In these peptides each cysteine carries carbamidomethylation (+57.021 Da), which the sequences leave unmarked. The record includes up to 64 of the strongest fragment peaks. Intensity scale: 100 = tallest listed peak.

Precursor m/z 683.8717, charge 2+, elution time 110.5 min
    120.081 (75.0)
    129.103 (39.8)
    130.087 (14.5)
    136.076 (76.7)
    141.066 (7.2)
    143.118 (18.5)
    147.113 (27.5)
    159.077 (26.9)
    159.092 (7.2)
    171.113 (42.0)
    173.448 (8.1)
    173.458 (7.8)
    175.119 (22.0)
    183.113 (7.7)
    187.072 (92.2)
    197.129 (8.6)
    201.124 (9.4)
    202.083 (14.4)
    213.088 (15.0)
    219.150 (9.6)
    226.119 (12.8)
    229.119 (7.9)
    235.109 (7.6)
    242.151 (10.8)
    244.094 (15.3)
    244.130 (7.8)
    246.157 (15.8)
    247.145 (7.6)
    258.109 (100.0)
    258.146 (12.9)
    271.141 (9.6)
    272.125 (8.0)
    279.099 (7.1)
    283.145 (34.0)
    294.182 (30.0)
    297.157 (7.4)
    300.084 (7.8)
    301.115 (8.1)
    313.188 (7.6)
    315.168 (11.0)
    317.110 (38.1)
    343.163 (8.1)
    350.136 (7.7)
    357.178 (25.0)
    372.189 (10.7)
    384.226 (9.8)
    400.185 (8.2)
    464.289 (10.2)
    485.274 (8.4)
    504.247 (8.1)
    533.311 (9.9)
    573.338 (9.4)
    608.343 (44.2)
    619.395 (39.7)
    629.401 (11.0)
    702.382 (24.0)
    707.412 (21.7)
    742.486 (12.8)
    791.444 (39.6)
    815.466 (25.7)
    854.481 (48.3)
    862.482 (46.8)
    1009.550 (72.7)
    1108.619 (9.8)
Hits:
* LGADGVFVGSGIFK (near certain, 99%)
Chemical formula: C64H99N15O18 | Precursor mass error: -0.3 ppm | Explained intensity: 37% | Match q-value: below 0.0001 | Source protein: Pyridoxal 5'-phosphate synthase subunit PdxS (pdxS, Q8RDP7) | Protein positions: 215-228 | Species: Fusobacterium nucleatum | Observed mass: 1365.729 Da
Labelled peaks: 120.081 (imm. F) | 854.481 (y8+) | 608.343 (y6+) | 171.113 (b2+) | 129.103 (y1-H2O+) | 294.182 (y2+) | 147.113 (y1+) | 357.178 (b4+) | 707.412 (y7+) | 143.118 (a2+) | 244.094 (internal-GAD) | 130.087 (y1-NH3+) | 202.083 (internal-GSG) | 258.146 (internal-SGI) | 226.119 (internal-VGS-H2O) | 315.168 (internal-GSGI) | 242.151 (b3+) | 464.289 (y4+) | 533.311 (y5-H2O+) | 343.163 (internal-ADGV) | 301.115 (internal-GADG) | 272.125 (internal-DGV) | 244.130 (internal-VGS)
Probably mixed in: DAAVFAGDFLIAR/2 at m/z 683.36, with 175.119 (y1+) | 187.072 (b2+) | 246.157 (y2+) | 258.109 (b3+) | 504.247 (b5+) | 619.395 (y5+) | 791.444 (y7+) | 862.482 (y8+) | 1009.550 (y9+) | 1108.619 (y10+)

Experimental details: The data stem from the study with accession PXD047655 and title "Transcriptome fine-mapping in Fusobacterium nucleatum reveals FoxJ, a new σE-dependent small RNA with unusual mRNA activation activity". The analysed material came from Fusobacterium nucleatum subsp. nucleatum ATCC 23726. Sample details: strain: ATCC 23726; material: cells; genome: NZ_CP028109.1. Proteins were proteolysed with trypsin. Instrument: Orbitrap Fusion, HCD.